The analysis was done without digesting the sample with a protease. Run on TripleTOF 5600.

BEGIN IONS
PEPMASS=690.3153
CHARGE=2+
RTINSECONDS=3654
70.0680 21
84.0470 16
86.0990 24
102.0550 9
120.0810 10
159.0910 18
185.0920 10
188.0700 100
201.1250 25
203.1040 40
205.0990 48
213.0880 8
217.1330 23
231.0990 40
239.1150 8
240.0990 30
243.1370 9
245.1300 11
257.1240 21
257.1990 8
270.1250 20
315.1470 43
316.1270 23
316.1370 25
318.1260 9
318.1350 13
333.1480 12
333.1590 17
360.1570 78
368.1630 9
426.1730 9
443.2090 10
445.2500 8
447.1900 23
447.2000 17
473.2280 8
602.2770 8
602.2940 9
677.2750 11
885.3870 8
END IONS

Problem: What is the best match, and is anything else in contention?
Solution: TESPFDLEQQW
Confidence in the match: confident
Runners-up: none

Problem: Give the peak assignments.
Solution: 70.0680 P immonium | 86.0990 L/I immonium | 102.0550 E immonium | 120.0810 F immonium | 159.0910 W immonium | 203.1040 a2 | 205.0990 y1 | 213.0880 b2-18 | 231.0990 b2 | 315.1470 y2-18 | 316.1270 y2-17 | 318.1260 b3 | 333.1590 y2 | 360.1570 internal-PFD | 443.2090 y3-18 | 447.1900 internal-SPFD | 677.2750 b6

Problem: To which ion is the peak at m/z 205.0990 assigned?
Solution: It is y1 at m/z 205.0990: the last residue (W), charge 1+.

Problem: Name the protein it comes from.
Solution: Endoplasmic reticulum membrane sensor NFE2L1 (NFE2L1, Q14494), residues 304 to 314.

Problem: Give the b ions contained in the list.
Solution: b2, b3 and b6.

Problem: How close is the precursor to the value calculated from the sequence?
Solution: The calculated value is m/z 690.3093, and the resulting error is +8.6 ppm.